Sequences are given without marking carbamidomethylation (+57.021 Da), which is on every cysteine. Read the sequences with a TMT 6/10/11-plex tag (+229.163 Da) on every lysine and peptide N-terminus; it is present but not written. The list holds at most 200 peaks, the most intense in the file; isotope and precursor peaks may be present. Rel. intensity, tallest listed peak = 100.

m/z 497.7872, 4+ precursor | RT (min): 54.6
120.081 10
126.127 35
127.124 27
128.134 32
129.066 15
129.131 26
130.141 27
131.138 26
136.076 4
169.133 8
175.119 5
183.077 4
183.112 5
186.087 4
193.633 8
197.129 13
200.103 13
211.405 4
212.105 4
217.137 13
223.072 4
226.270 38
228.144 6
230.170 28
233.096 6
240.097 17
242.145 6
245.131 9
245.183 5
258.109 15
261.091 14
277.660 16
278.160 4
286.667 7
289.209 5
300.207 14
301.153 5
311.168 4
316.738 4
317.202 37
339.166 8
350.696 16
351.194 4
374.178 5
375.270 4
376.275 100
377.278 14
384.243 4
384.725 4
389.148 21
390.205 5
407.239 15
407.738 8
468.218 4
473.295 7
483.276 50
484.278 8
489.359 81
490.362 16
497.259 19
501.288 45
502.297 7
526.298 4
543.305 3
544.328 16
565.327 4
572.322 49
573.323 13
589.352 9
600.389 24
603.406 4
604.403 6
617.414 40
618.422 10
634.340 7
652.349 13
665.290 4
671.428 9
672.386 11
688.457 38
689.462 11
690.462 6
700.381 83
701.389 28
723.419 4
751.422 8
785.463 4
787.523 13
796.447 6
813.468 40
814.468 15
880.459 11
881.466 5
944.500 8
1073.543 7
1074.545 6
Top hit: SPSAQLMEQVAQLK (0.99)
Mods: only the fixed ones
Monoisotopic mass: 1987.1178 Da
Error: +1.0 ppm
Cleavages seen: 12 of 13
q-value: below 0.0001
Order taken from the database: P2-S3
Annotated peaks: tag reporter at 126.127, tag reporter at 127.124, tag reporter at 128.134, tag reporter at 129.131, tag reporter at 130.141, tag reporter at 131.138, int(AQ) at 200.103, int(LM-CO) at 217.137, tag ion at 230.170, int(ME-CO) at 233.096, int(EQ-H2O) at 240.097, int(LM) at 245.131, y2^2 at 245.183, int(EQ) at 258.109, int(ME) at 261.091, a1 at 289.209, b1 at 317.202, y1 at 376.275, y1 M+1 at 377.278, int(MEQ) at 389.148, a3 at 473.295, b3-H2O at 483.276, b3-H2O M+1 at 484.278, y2 at 489.359, y2 M+1 at 490.362, b3 at 501.288, a4 at 544.328, b4 at 572.322, b4 M+1 at 573.323, y3-NH3 at 600.389, y3 at 617.414, y3 M+1 at 618.422, y4-NH3 at 671.428, a5 at 672.386, y4 at 688.457, y4 M+1 at 689.462, y4 M+2 at 690.462, b5 at 700.381, b5 M+1 at 701.389, y5 at 787.523, b6-NH3 at 796.447, b6 at 813.468, b6 M+1 at 814.468, b7 at 944.500, b8 at 1073.543, b8 M+1 at 1074.545

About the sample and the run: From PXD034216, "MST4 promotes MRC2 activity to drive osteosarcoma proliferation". Organism of origin: Homo sapiens. Cleaved with trypsin. Fragmentation was carried out by HCD, with Orbitrap Fusion as the instrument.